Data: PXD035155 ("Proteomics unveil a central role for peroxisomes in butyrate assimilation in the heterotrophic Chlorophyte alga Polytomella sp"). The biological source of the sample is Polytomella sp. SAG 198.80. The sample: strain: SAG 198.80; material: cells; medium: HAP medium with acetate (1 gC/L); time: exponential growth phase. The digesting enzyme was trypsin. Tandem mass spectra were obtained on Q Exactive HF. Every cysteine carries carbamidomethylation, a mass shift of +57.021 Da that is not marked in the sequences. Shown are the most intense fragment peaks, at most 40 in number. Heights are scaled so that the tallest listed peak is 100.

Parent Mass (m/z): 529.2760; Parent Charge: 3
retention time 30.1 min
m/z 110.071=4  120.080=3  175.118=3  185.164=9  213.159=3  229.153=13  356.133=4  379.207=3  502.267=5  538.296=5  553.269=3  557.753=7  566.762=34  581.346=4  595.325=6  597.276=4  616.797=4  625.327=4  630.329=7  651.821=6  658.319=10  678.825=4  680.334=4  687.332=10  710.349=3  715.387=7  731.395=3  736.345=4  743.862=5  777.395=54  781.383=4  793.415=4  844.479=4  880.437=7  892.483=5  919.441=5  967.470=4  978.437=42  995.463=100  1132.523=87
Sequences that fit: {"VLAAVHW(diox)FQNNVR": "fairly high, 90%"}
Elemental formula: C72H108N22O19; Calculated mass: 1584.8161 Da; Measured neutral mass: 1584.806 Da; Order not fixed by the main ion series: V1-L2, A4-V5, N10-V12
Peaks accounted for:
- 110.071: imm H
- 120.080: imm F
- 175.118: y1
- 185.164: a2
- 213.159: b2
- 356.133: internal-HW(diox)
- 379.207: internal-AAVH
- 502.267: y4
- 566.762: y8++
- 630.329: y5
- 651.821: y10++
- 678.825: y11-NH3++
- 687.332: y11++
- 777.395: y6
- 793.415: precursor++
- 978.437: y7-NH3
- 995.463: y7
- 1132.523: y8